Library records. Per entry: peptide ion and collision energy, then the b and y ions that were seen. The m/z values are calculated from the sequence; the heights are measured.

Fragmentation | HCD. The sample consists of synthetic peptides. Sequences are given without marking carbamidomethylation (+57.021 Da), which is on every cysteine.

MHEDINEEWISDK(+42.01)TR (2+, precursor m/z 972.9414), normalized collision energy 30
175.12: 7 = y1+; 269.11: 100 = b2+; 276.17: 4 = y2+; 398.15: 36 = b3+; 446.27: 26 = y3+; 513.18: 40 = b4+; 561.30: 7 = y4+; 626.26: 21 = b5+; 648.33: 39 = y5+; 740.30: 10 = b6+
761.42: 21 = y6+; 869.35: 10 = b7+; 907.42: 26 = y14++; 947.49: 29 = y7+; 998.39: 13 = b8+; 1076.54: 23 = y8+; 1184.47: 7 = b9+; 1205.58: 15 = y9+; 1297.55: 6 = b10+; 1319.62: 41 = y10+
1432.71: 13 = y11+; 1499.61: 1 = b12+; 1547.73: 19 = y12+; 1676.78: 24 = y13+

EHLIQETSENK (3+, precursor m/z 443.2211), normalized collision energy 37
147.11: 12 = y1+; 239.12: 2 = y4++; 261.16: 35 = y2+; 267.11: 67 = b2+; 380.19: 100 = b3+; 390.20: 6 = y3+; 477.23: 29 = y4+; 493.28: 15 = b4+; 578.28: 16 = y5+; 621.34: 4 = b5+
707.32: 4 = y6+

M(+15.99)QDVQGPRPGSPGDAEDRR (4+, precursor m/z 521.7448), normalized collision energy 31
166.11: 32 = y2++; 175.12: 3 = y1+; 223.63: 6 = y3++; 276.10: 8 = b2+; 323.67: 33 = y5++; 386.18: 1 = y11+++; 391.13: 3 = b3+; 458.22: 4 = y8++; 470.57: 6 = y13+++; 489.57: 40 = y14+++
501.73: 11 = y9++; 513.25: 22 = b9++; 530.24: 1 = y10++; 532.26: 34 = y15+++; 565.28: 54 = y16+++; 578.77: 9 = y11++; 603.63: 100 = y17+++; 646.31: 25 = y18+++; 719.82: 1 = b14++

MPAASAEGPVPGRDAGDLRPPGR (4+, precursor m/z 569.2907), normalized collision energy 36
175.12: 4 = y1+; 213.63: 2 = y4++; 229.10: 2 = b2+; 300.14: 9 = b3+; 348.22: 100 = y6++; 371.17: 2 = b4+; 426.25: 14 = y4+; 455.24: 1 = y13+++; 469.76: 12 = y9++; 520.62: 2 = y15+++
539.63: 10 = y16+++; 582.64: 5 = y17+++; 606.32: 7 = y18+++; 635.33: 17 = y19+++; 659.01: 19 = y20+++; 682.36: 3 = y13++; 682.69: 24 = y21+++; 695.43: 2 = y6+; 715.04: 9 = y22+++; 780.42: 1 = y15++
808.93: 3 = y16++; 873.46: 2 = y17++; 908.97: 1 = y18++; 952.49: 2 = y19++; 988.01: 1 = y20++